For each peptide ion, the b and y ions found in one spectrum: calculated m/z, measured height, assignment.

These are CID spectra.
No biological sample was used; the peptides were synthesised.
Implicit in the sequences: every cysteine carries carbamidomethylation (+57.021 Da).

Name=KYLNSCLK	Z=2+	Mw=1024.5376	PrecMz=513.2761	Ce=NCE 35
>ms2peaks
> mz[260.197]=3 <y2>
> mz[292.166]=6 <b2>
> mz[405.250]=4 <b3>
> mz[420.228]=4 <y3>
> mz[440.223]=1 <b7^2+>
> mz[449.229]=3 <y7^2+>
> mz[507.260]=12 <y4>
> mz[606.325]=3 <b5>
> mz[621.302]=28 <y5>
> mz[734.387]=67 <y6>
> mz[766.355]=4 <b6>
> mz[879.439]=21 <b7>
> mz[897.450]=100 <y7>

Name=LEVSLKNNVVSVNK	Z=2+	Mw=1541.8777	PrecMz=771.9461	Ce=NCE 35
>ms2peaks
> mz[243.134]=20 <b2>
> mz[261.156]=26 <y2>
> mz[342.202]=10 <b3>
> mz[360.224]=14 <y3>
> mz[380.222]=3 <y7^2+>
> mz[429.234]=9 <b4>
> mz[447.256]=68 <y4>
> mz[449.753]=3 <b8^2+>
> mz[499.287]=5 <b9^2+>
> mz[501.291]=10 <y9^2+>
> mz[542.318]=14 <b5>
> mz[546.325]=40 <y5>
> mz[548.822]=3 <b10^2+>
> mz[557.833]=9 <y10^2+>
> mz[592.338]=4 <b11^2+>
> mz[601.349]=32 <y11^2+>
> mz[641.872]=14 <b12^2+>
> mz[645.393]=15 <y6>
> mz[650.883]=95 <y12^2+>
> mz[670.413]=12 <b6>
> mz[698.893]=13 <b13^2+>
> mz[715.404]=43 <y13^2+>
> mz[759.436]=23 <y7>
> mz[784.456]=8 <b7>
> mz[873.479]=100 <y8>
> mz[898.499]=12 <b8>
> mz[997.568]=29 <b9>
> mz[1001.574]=84 <y9>
> mz[1096.636]=47 <b10>
> mz[1114.658]=26 <y10>
> mz[1183.668]=19 <b11>
> mz[1201.690]=30 <y11>
> mz[1282.737]=29 <b12>
> mz[1300.758]=26 <y12>
> mz[1396.779]=17 <b13>

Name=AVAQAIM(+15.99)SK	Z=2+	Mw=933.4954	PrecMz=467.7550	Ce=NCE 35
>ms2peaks
> mz[147.113]=5 <y1>
> mz[171.113]=31 <b2>
> mz[234.145]=9 <y2>
> mz[242.150]=16 <b3>
> mz[347.184]=7 <y6^2+>
> mz[370.208]=13 <b4>
> mz[381.180]=25 <y3>
> mz[382.702]=100 <y7^2+>
> mz[432.236]=64 <y8^2+>
> mz[441.246]=22 <b5>
> mz[494.264]=40 <y4>
> mz[554.330]=13 <b6>
> mz[565.301]=54 <y5>
> mz[693.360]=34 <y6>
> mz[701.365]=10 <b7>
> mz[764.397]=93 <y7>
> mz[788.397]=8 <b8>
> mz[863.466]=2 <y8>

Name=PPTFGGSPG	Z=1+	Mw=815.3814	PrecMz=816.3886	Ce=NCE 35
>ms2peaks
> mz[296.160]=7 <b3>
> mz[443.229]=12 <b4>
> mz[500.250]=6 <b5>
> mz[521.235]=4 <y6>
> mz[557.272]=14 <b6>
> mz[622.283]=4 <y7>
> mz[644.304]=100 <b7>
> mz[719.336]=14 <y8>
> mz[741.357]=30 <b8>

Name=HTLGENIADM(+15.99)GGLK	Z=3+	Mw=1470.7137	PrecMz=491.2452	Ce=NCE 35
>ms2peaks
> mz[269.635]=1 <b5^2+>
> mz[318.655]=4 <y6^2+>
> mz[326.656]=7 <b6^2+>
> mz[352.198]=1 <b3>
> mz[354.173]=35 <y7^2+>
> mz[374.240]=7 <y4>
> mz[383.198]=71 <b7^2+>
> mz[409.219]=3 <b4>
> mz[410.715]=19 <y8^2+>
> mz[418.717]=36 <b8^2+>
> mz[467.737]=5 <y9^2+>
> mz[476.230]=3 <b9^2+>
> mz[521.275]=4 <y5>
> mz[538.262]=4 <b5>
> mz[549.748]=2 <b10^2+>
> mz[606.769]=2 <b12^2+>
> mz[636.302]=50 <y6>
> mz[652.305]=59 <b6>
> mz[663.311]=7 <b13^2+>
> mz[707.339]=100 <y7>
> mz[765.389]=19 <b7>
> mz[820.423]=1 <y8>

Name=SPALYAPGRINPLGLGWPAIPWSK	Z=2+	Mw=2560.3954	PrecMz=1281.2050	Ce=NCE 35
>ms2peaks
> mz[420.224]=3 <y3>
> mz[517.277]=100 <y4>
> mz[532.277]=3 <b5>
> mz[603.314]=3 <b6>
> mz[619.338]=3 <b12^2+>
> mz[630.361]=9 <y5>
> mz[700.366]=2 <b7>
> mz[701.398]=2 <y6>
> mz[704.391]=1 <b14^2+>
> mz[711.401]=1 <y13^2+>
> mz[757.388]=1 <b8>
> mz[760.933]=2 <b15^2+>
> mz[789.444]=4 <b16^2+>
> mz[798.451]=55 <y7>
> mz[882.483]=3 <b17^2+>
> mz[903.015]=2 <y16^2+>
> mz[913.489]=6 <b9>
> mz[931.525]=5 <y17^2+>
> mz[966.528]=7 <b19^2+>
> mz[980.052]=6 <y18^2+>
> mz[984.530]=9 <y8>
> mz[1015.570]=13 <y19^2+>
> mz[1023.070]=11 <b20^2+>
> mz[1026.573]=8 <b10>
> mz[1041.552]=23 <y9>
> mz[1071.597]=4 <b21^2+>
> mz[1097.102]=7 <y20^2+>
> mz[1140.616]=38 <b11>
> mz[1153.644]=14 <y21^2+>
> mz[1154.636]=14 <y10>
> mz[1164.636]=6 <b22^2+>
> mz[1189.163]=15 <y22^2+>
> mz[1208.152]=7 <b23^2+>
> mz[1211.657]=15 <y11>
> mz[1237.669]=13 <b12>
> mz[1324.741]=2 <y12>
> mz[1350.753]=17 <b13>
> mz[1407.774]=9 <b14>
> mz[1421.794]=28 <y13>
> mz[1520.858]=30 <b15>
> mz[1535.837]=6 <y14>
> mz[1577.880]=12 <b16>
> mz[1648.921]=3 <y15>
> mz[1763.959]=68 <b17>
> mz[1805.022]=2 <y16>
> mz[1861.012]=3 <b18>
> mz[1862.044]=4 <y17>
> mz[1932.049]=10 <b19>
> mz[1959.096]=18 <y18>